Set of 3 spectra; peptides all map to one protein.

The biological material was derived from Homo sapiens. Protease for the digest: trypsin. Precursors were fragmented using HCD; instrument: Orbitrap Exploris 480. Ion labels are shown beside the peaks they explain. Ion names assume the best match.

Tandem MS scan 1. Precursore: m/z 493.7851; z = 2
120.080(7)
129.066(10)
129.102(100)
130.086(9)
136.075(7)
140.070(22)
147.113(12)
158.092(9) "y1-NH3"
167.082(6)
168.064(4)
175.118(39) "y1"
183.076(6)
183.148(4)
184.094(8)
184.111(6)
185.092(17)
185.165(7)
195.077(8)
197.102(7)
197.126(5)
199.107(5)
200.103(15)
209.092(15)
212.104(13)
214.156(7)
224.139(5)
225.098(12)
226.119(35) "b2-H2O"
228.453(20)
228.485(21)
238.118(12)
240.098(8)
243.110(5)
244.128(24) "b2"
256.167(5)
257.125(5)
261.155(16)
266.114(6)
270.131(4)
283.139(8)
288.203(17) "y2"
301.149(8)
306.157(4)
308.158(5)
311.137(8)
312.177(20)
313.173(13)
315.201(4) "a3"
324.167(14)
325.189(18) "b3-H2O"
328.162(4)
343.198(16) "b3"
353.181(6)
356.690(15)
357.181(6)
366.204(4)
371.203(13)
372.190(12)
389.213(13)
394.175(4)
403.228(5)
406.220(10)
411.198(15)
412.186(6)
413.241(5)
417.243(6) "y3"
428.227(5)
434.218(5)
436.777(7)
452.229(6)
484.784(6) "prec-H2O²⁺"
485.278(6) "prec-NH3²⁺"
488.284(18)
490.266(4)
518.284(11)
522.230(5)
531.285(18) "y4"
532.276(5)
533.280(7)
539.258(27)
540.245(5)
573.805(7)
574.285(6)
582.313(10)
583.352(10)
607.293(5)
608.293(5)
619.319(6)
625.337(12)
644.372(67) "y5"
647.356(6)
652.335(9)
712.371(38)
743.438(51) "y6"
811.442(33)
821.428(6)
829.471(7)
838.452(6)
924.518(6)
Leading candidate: DKVINELR
Confidence in the match: confident, 99%
Probable second peptide in the scan: QTAQQIVSHVQNK, 3+, precursor 494.27. Ions: 147.11 y1; 261.16 y2; 301.15 b3; 389.21 y3; 488.28 y4; 625.34 y5; 712.37 y6; 811.44 y7; 924.52 y8

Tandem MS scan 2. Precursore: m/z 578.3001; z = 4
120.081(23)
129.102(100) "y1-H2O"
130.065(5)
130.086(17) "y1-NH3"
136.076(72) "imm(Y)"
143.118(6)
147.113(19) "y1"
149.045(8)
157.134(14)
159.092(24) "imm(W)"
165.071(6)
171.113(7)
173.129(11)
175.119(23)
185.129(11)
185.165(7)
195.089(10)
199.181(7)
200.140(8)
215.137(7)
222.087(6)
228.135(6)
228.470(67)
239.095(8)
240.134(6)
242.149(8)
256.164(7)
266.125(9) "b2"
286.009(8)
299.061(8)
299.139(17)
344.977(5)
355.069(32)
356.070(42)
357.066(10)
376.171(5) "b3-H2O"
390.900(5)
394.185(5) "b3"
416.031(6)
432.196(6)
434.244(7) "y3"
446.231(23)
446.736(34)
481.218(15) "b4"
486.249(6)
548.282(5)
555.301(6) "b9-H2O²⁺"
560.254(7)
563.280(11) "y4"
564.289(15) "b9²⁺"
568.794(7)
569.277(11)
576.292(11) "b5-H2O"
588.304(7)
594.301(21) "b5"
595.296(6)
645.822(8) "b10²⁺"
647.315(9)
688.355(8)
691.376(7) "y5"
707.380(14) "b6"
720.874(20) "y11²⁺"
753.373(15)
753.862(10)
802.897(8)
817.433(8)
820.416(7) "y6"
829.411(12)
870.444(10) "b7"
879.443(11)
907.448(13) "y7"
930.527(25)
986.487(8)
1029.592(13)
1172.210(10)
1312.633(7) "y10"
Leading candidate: HQQSLLYKEYLSEKETWK
Confidence in the match: confident, 99%

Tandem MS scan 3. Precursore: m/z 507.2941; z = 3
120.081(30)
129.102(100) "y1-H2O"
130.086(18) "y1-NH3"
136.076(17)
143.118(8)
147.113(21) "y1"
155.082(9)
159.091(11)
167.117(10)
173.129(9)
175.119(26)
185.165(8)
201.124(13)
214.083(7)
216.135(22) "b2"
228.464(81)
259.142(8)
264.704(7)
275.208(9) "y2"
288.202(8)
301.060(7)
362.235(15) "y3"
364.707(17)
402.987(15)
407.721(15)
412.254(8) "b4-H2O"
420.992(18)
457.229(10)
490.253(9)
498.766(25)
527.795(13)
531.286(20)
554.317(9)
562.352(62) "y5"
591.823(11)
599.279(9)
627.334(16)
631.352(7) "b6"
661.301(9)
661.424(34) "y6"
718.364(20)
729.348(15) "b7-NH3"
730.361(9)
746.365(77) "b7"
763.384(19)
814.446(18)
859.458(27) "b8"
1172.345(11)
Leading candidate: KSITNSDIVSISKK
Confidence in the match: confident, 99%

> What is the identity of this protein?
Centrosomal protein of 290 kDa (CEP290, O15078).